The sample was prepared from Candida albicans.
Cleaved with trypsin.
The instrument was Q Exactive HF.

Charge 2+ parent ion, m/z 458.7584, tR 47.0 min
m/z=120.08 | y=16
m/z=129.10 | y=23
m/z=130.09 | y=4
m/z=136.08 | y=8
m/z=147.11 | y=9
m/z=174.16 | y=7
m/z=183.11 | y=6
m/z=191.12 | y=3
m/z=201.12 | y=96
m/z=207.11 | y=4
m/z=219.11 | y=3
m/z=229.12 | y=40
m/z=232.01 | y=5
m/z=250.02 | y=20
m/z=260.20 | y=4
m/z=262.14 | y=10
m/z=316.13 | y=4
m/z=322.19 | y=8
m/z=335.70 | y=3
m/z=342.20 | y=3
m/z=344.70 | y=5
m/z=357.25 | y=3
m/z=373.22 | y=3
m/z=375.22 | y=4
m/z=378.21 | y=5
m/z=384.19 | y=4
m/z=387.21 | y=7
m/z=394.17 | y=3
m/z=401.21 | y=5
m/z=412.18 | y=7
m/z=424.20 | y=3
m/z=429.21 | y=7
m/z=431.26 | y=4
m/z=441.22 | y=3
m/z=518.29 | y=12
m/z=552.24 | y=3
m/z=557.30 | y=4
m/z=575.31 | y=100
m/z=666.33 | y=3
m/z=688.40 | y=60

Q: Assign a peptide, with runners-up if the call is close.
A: {"DLIGSGNLK": "99%"}

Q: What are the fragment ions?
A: y_6 at 575.31; a_2 at 201.12; y_7 at 688.40; b_2 at 229.12; y_1-H2O at 129.10; y_5 at 518.29; y_1 at 147.11; y_7++ at 344.70; y_2 at 260.20; internal GSGN at 316.13; y_1-NH3 at 130.09; y_4 at 431.26; y_6-H2O at 557.30; b_3 at 342.20; y_7-H2O++ at 335.70

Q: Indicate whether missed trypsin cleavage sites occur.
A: No site was missed.